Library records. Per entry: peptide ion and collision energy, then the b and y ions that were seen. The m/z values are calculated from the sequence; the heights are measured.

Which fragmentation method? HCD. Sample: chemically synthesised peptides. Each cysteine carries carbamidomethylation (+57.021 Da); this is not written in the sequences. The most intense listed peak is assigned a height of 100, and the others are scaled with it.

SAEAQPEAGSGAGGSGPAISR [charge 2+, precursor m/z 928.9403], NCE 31
159.0764 13 b2
175.1190 2 y1
262.1510 7 y2
288.1190 22 b3
359.1561 19 b4
375.2350 2 y3
487.2147 7 b5
543.3250 3 y5
600.3464 5 y6
685.8366 29 y16(2+)
687.3784 2 y7
744.3999 4 y8
784.3472 2 b8
801.4213 12 y9
872.4584 4 y10
929.4799 11 y11
1016.5120 8 y12
1073.5334 24 y13
1144.5706 16 y14
1273.6132 5 y15
1370.6659 100 y16
1498.7245 4 y17

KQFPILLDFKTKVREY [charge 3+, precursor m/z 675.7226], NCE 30
182.0812 9 y1
251.1446 2 b4(2+)
257.1608 10 b2
398.2216 5 y6(2+)
404.2292 18 b3
462.2691 7 y7(2+)
467.2249 8 y3
501.2820 2 b4
535.8033 46 y8(2+)
566.2933 12 y4
593.3168 5 y9(2+)
614.3661 6 b5
649.8588 10 y10(2+)
694.3882 13 y5
706.4008 17 y11(2+)
727.4501 7 b6
730.4372 4 b12(2+)
762.9429 7 y12(2+)
795.4359 43 y6
811.4692 100 y13(2+)
840.5342 3 b7
885.0034 84 y14(2+)
923.5309 12 y7
949.0327 24 y15(2+)
955.5612 16 b8
1070.5994 12 y8
1102.6295 3 b9
1185.6262 14 y9
1298.7103 11 y10
1411.7944 7 y11
1524.8784 2 y12
1621.9312 4 y13

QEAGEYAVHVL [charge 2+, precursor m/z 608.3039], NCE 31
132.1019 7 y1
231.1703 15 y2
258.1085 85 b2
329.1456 14 b3
351.2027 3 y6(2+)
368.2292 100 y3
467.2976 30 y4
493.2223 9 b9(2+)
538.3348 35 y5
542.7565 12 b10(2+)
701.3981 62 y6
887.4622 41 y8
958.4993 47 y9

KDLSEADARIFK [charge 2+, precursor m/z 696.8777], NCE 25
147.1128 7 y1
244.1292 14 b2
294.1812 8 y2
357.2133 10 b3
407.2653 4 y3
444.2453 4 b4
493.7487 2 b9(2+)
518.7747 1 y9(2+)
550.2908 4 b10(2+)
563.3664 3 y4
573.2878 9 b5
575.3168 24 y10(2+)
623.8250 31 b11(2+)
632.8303 100 y11(2+)
634.4035 47 y5
644.3250 3 b6
749.4304 8 y6
759.3519 33 b7
820.4676 16 y7
830.3890 2 b8
949.5101 9 y8
986.4902 3 b9
1036.5422 21 y9
1099.5742 6 b10
1149.6262 20 y10
1246.6426 7 b11
1264.6532 20 y11

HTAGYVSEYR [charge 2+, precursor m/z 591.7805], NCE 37
175.1190 39 y1
239.1139 100 b2
310.1510 3 b3
338.1823 82 y2
367.1725 3 b4
467.2249 4 y3
530.2358 4 b5
554.2569 12 y4
629.3042 2 b6
653.3253 11 y5
816.3887 6 y6
845.3788 1 b8
873.4101 27 y7
944.4472 67 y8
1045.4949 54 y9

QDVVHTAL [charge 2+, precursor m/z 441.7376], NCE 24
132.1019 100 y1
203.1390 32 y2
244.0928 28 b2
290.1479 5 b5(2+)
304.1867 15 y3
320.1949 18 y6(2+)
340.6718 20 b6(2+)
343.1612 13 b3
376.1903 50 b7(2+)
441.2456 70 y4
540.3140 57 y5
579.2885 10 b5
639.3824 52 y6
680.3362 13 b6
751.3734 12 b7
754.4094 28 y7

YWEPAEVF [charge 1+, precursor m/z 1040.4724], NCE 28
166.0863 6 y1
265.1547 3 y2
350.1499 24 b2
394.1973 5 y3
465.2344 2 y4
479.1925 17 b3
562.2871 100 y5
576.2453 3 b4
647.2824 8 b5
691.3297 10 y6
776.3250 25 b6
875.3934 21 b7

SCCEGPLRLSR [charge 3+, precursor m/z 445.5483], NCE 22
248.0699 14 b2
371.2401 2 y6(2+)
399.7509 13 y7(2+)
408.1006 1 b3
464.2722 14 y8(2+)
544.2875 100 y9(2+)
624.3028 6 y10(2+)

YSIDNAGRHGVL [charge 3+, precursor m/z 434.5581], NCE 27
132.1019 37 y1
231.1703 4 y2
251.1026 20 b2
288.1918 1 y3
355.2088 4 y7(2+)
412.2303 20 y8(2+)
425.2507 7 y4
469.7438 42 y9(2+)
526.2858 55 y10(2+)
536.2520 14 b10(2+)
569.8018 100 y11(2+)
581.3518 2 y5
638.3733 21 y6
709.4104 9 y7
823.4533 11 y8
938.4802 25 y9

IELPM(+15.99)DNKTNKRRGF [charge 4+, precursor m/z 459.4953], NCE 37
166.0863 2 y1
243.1339 29 b2
332.2061 1 y5(2+)
379.2088 4 y3
412.5583 1 y10(3+)
439.7514 7 y7(2+)
461.5701 6 y11(3+)
493.9210 100 y12(3+)
503.7989 7 y8(2+)
531.6157 2 y13(3+)
535.3099 1 y4
560.8203 58 y9(2+)
618.3338 60 y10(2+)
691.8515 30 y11(2+)
740.3779 23 y12(2+)